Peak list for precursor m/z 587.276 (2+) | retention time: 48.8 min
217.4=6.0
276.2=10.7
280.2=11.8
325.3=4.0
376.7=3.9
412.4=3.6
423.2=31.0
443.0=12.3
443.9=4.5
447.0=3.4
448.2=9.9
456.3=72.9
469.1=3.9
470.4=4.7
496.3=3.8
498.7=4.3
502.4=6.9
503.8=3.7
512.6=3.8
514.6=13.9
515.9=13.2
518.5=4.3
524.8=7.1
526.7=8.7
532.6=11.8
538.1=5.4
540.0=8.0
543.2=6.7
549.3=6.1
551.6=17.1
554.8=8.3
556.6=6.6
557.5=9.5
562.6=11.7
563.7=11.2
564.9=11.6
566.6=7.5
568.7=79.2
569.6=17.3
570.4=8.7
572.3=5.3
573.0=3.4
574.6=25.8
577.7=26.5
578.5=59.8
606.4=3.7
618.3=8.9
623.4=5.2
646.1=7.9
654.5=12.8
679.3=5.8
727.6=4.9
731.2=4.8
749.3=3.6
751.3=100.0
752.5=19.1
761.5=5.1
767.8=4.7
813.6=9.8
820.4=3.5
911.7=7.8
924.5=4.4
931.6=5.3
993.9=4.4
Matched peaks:
  280.2 y2
  423.2 b3
  456.3 y7²⁺
  557.5 y4
  578.5 parent-H2O²⁺
  654.5 y5
  731.2 b6
  751.3 y6
  752.5 y6 M+1
ID: FDC[+57.0215]PPNYVR[+6.0201]
Confidence: secure
Also possible: nothing close
Share of listed intensity explained: 39% | Cleavages seen: 6 of 8 | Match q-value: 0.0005 | From protein: Fibulin-2 (Fbln2, P37889) | Location: 1091-1099 | Taxon: Mus musculus | Observed mass: 1172.537 Da

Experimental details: Species of origin: Mus musculus. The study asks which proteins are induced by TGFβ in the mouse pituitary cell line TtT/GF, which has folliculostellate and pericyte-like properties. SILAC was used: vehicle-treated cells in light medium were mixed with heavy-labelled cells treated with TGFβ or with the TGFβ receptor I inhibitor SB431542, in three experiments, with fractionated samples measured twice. Sample details: strain: TtT/GF; material: cultured cells; silac mix: vehicle (light) and TGFβ (heavy); fraction: fraction 12. The protease used was trypsin. Source instrument: LTQ Orbitrap. Low-resolution MS/MS; allow 0.5 m/z on fragment masses.